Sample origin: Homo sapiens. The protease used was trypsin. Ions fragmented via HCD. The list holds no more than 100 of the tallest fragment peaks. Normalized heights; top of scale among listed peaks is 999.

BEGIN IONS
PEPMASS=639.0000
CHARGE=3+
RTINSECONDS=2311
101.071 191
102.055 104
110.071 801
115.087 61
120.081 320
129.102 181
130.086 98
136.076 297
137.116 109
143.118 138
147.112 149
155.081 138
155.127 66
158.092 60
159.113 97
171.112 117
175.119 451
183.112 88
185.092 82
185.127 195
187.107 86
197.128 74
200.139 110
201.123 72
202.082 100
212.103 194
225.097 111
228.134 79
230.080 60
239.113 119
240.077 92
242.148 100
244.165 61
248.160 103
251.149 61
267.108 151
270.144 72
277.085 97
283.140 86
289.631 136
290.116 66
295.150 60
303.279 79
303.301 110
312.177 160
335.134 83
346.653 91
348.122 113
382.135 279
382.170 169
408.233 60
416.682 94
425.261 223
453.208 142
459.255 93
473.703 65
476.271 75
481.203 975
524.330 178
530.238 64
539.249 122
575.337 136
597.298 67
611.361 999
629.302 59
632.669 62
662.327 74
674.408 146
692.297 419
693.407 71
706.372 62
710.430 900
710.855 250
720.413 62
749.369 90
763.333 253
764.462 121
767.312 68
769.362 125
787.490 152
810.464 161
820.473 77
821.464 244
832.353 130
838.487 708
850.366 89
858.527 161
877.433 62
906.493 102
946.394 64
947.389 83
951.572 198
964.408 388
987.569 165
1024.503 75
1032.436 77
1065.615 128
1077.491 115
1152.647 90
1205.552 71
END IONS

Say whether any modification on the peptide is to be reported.
No modification to report.

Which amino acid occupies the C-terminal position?
R, that is, arginine.

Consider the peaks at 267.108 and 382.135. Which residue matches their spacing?
That is a gap of 115.027, so it matches aspartate (D) (residue mass 115.027).

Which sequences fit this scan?
HEDVPNASNLQVSVLHR 0.90

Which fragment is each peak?
101.07 Imm-Q
102.06 Imm-E
110.07 Imm-H
158.09 y1-NH3
159.11 int. VS-CO
175.12 y1
187.11 int. VS
197.13 int. VP
200.14 int. NL-CO
202.08 int. SN
212.10 int. PN
228.13 int. NL
239.11 a2
242.15 int. LQ
251.15 int. LH
267.11 b2
283.14 int. PNA
289.63 b5^2+
295.15 y2-NH3
312.18 y2
346.65 b6^2+
382.14 b3
382.17 b7^2+
408.23 y3-NH3
416.68 b8-H2O^2+
425.26 y3
453.21 a4
473.70 b9-H2O^2+
481.20 b4
524.33 y4
539.25 b10^2+
597.30 int. PNASNL
611.36 y5
692.30 b6
693.41 y6-NH3
710.43 y6
763.33 b7
820.47 y7-H2O
821.46 y7-NH3
832.35 b8-H2O
838.49 y7
850.37 b8
946.39 b9-H2O
947.39 b9-NH3
951.57 y8
964.41 b9
1065.62 y9
1077.49 b10
1152.65 y10
1205.55 b11

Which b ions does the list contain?
b2, b3, b4, b5, b6, b7, b8, b9, b10 and b11.